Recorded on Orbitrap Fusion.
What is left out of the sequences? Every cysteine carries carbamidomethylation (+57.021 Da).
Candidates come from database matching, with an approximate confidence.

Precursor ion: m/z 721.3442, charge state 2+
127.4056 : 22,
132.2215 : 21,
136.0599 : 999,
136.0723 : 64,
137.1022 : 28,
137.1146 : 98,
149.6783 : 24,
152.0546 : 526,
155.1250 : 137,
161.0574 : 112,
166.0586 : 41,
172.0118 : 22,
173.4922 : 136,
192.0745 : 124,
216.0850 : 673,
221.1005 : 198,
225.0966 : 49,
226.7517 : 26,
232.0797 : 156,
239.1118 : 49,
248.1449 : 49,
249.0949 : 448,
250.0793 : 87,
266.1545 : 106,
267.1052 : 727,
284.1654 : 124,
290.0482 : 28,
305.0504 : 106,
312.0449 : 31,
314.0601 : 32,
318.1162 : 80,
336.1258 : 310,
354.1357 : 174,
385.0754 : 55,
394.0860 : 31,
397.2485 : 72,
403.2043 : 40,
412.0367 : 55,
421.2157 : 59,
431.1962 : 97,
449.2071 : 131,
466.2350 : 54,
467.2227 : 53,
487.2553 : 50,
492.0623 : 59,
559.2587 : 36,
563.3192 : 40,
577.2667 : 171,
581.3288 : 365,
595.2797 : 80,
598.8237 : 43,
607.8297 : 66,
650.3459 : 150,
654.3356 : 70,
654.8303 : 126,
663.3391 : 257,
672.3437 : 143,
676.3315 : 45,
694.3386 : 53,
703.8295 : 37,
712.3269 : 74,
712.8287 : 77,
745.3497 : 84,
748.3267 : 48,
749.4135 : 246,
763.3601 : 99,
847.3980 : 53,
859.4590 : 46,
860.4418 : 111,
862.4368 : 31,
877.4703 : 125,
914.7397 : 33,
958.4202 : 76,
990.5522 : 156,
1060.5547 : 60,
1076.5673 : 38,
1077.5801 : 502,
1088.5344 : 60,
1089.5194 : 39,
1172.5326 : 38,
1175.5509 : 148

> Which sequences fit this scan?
{"EHSLQVS[+79.9663]PSLEK[+8.0142]": 0.98}

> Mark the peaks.
- y1, 155.1250
- y2, 284.1654
- y3, 397.2485
- y5, 581.3288
- y6, 748.3267
- y7, 847.3980
- y9, 1088.5344
- y10, 1175.5509
- b2, 267.1052
- b3, 354.1357
- b4, 467.2227
- b5, 595.2797
- b6, 694.3386
- y1-H2O, 137.1146
- y2-H2O, 266.1545
- y5-H2O, 563.3192
- y6-H3PO4, 650.3459
- y7-H3PO4, 749.4135
- y8-H3PO4, 877.4703
- y9-H3PO4, 990.5522
- y10-H3PO4, 1077.5801
- y11-H3PO4++, 607.8297
- b2-H2O, 249.0949
- b3-H2O, 336.1258
- b4-H2O, 449.2071
- b5-H2O, 577.2667
- b6-H2O, 676.3315
- b7-H3PO4, 763.3601
- a2, 239.1118
- precursor-H3PO4++, 672.3437
- precursor-H2O++, 712.3269
- precursor-NH3++, 712.8287
- internal HS, 225.0966
- internal HSLQ, 466.2350
- y9 M+1, 1089.5194

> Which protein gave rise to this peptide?
Kinesin-like protein KIF20A (KIF20A, O95235), residues 526 to 537.